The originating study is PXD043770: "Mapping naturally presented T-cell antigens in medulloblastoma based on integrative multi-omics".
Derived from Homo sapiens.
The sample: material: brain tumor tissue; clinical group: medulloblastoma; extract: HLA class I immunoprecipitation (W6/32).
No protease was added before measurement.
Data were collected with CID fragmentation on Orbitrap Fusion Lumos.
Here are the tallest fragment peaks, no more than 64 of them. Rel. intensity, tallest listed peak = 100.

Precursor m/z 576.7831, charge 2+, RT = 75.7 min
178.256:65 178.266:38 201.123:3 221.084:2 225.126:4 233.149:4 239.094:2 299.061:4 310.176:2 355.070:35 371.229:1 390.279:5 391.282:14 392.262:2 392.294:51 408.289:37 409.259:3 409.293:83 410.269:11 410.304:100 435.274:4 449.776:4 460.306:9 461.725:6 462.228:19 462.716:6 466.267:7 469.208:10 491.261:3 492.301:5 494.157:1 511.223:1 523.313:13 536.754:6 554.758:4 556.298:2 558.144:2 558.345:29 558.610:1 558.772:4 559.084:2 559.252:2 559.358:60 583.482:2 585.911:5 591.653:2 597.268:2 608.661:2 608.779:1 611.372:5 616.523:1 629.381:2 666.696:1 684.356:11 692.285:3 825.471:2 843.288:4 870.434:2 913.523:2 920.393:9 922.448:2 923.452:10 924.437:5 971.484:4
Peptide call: EVVDLQWTY - fairly confident, 90%
Molecular formula: C54H77N11O17
Precursor mass error: +1.5 ppm
Matched intensity: 5%
Protein: Platelet-derived growth factor receptor alpha (PDGFRA, P16234)
Observed mass: 1151.552 Da
Residues whose order the peaks leave open: E1-L5
Peak assignments:
201.123: a2
310.176: b3-H2O
469.208: y3
556.298: b5
597.268: y4
684.356: b6
870.434: b7
971.484: b8